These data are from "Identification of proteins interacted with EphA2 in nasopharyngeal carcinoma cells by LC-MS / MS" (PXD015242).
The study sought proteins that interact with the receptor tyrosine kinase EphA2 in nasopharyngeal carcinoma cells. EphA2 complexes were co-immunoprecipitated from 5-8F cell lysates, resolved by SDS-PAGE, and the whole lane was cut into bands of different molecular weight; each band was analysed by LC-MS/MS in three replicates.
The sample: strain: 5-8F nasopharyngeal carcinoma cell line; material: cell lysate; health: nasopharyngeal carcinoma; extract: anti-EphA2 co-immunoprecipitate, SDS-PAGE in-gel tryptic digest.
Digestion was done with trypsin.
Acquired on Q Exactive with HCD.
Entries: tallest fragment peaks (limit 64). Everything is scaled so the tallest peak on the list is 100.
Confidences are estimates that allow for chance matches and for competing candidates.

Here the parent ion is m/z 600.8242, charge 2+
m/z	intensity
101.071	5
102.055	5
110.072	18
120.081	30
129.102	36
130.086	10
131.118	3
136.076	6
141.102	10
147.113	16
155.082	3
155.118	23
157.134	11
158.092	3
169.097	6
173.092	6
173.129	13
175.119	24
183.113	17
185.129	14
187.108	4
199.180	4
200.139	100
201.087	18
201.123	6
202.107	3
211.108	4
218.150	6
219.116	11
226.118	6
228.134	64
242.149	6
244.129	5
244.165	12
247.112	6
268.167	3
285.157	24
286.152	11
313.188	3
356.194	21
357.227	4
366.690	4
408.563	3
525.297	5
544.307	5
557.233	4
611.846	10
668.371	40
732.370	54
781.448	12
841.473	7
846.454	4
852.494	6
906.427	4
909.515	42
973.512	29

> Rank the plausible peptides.
1. NIGALPVDM[+15.9949]VR (strong, 95%)

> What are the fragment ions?
y1 (175.12), y6 (732.37), y6^2 (366.69), y9 (973.51), b2 (228.13), b3 (285.16), b4 (356.19), y1-NH3 (158.09), y3-CH4SO (357.23), y6-CH4SO (668.37), y8-CH4SO (852.49), y9-CH4SO (909.52), b2-NH3 (211.11), a2 (200.14), int(AL-CO) (157.13), int(AL) (185.13), int(M[+15.9949]V-CO) (219.12), int(IGA) (242.15), int(M[+15.9949]V) (247.11)

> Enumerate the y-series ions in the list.
y1, y6 and y9.

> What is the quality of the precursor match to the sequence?
Error +0.5 ppm vs. calculated m/z 600.8239.